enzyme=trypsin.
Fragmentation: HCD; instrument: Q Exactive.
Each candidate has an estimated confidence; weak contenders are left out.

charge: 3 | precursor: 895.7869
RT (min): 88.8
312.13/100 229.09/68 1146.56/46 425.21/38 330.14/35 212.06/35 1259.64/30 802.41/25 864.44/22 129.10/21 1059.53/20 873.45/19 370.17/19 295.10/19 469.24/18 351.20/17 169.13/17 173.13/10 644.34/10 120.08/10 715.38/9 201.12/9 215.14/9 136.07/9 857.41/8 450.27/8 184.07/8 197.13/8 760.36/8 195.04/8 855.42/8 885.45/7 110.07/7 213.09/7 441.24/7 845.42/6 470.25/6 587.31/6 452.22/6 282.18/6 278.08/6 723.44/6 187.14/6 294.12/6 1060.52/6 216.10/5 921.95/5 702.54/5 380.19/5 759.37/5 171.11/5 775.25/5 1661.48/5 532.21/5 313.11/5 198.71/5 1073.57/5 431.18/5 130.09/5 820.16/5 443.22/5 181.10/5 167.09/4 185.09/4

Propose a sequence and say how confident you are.
NNTIVSITDPTGNVISWASAGHVGFK [99%]

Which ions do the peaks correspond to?
110.07,H immonium
120.08,F immonium
129.10,y1-H2O
130.09,y1-NH3
173.13,SI-CO internal
185.09,DP-CO internal
187.14,TI-CO internal
197.13,TI-H2O internal
201.12,SI internal
212.06,b2-NH3
213.09,DP internal
215.14,TI internal
216.10,NT internal
229.09,b2
312.13,b3-H2O
313.11,b3-NH3
330.14,b3
351.20,y3
370.17,PTGN internal
425.21,b4-H2O
443.22,b4
450.27,y4
469.24,PTGNV internal
644.34,y6
715.38,y7
802.41,y8
864.44,y17++
873.45,y9
921.95,y18++
1059.53,y10
1146.56,y11
1259.64,y12

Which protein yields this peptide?
Small ribosomal subunit protein uS11 (rpsK, P72403), residues 33 to 58.

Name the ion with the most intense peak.
mz=312.13; ion=b3-H2O; description=the first 3 residues (NNT), charge 1+ after loss of water